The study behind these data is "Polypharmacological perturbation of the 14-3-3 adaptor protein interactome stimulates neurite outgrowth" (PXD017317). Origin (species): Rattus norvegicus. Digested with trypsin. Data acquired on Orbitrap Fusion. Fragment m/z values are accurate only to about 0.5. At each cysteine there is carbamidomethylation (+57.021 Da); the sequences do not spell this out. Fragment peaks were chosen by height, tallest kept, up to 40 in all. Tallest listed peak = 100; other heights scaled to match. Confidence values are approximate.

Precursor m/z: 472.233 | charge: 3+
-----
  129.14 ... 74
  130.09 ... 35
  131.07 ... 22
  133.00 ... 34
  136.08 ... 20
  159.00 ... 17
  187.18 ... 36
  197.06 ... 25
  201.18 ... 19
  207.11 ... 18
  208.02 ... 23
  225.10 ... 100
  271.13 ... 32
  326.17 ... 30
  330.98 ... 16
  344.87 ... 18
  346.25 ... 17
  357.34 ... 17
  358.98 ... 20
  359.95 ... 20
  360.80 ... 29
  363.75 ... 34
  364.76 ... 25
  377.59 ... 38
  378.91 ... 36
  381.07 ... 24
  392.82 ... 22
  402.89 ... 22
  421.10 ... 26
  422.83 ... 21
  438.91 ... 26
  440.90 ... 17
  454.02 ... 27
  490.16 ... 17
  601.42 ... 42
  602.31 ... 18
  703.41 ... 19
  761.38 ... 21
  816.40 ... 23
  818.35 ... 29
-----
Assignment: SHTLSAGCGGRPSK
Confidence: secure
Modifications: only the fixed ones
Theoretical neutral mass: 1413.6783 Da
Matched intensity: 34%
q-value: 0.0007
From protein: Insulin receptor substrate 2 (Irs2, F1MAL5)
Location: 400-413
Organism: Rattus norvegicus
Stretches of unproven order: S1-H2, L4-A6, G9-K14
Assignments:
* 129.14 = y(1)-H2O
* 197.06 = a(2)
* 207.11 = b(2)-H2O
* 225.10 = b(2)
* 326.17 = b(3)
* 381.07 = y(7)^2
* 601.42 = y(6)
* 602.31 = y(6) iso1
* 761.38 = y(7)
* 818.35 = y(8)